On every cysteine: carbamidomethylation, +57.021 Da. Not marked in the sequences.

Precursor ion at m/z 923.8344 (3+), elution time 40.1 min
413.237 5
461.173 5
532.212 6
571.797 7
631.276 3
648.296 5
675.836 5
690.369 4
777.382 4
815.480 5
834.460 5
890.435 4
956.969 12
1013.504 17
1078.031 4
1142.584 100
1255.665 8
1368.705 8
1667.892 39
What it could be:
#1 QYADAVIEVLPTTLIPDDNEGKVLR - 90%
Mods: none
Calculated mass: 2768.4596 Da
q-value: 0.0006
Source protein: Phosphoribulokinase, chloroplastic (At1g32060, P25697)
Species: Arabidopsis thaliana
Measured neutral mass: 2768.481 Da
Order not fixed by the main ion series: Q1-V6, I7-E8, V9-L10, P11-L14, P16-D18, N19-R25
Annotation:
461.173  b4-NH3
532.212  b5-NH3
571.797  y10++
631.276  b6-NH3
648.296  b6
815.480  y7
834.460  y15++
890.435  b8
1142.584  y10
1255.665  y11
1667.892  y15

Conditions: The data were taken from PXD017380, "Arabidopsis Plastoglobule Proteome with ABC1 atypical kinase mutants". Derived from Arabidopsis thaliana. The sample: strain: Col-0; time: 2.5 weeks growth; medium: soil, 16 hour photoperiod. The peptides come from proteins digested with trypsin. Mass spectrometer: Q Exactive.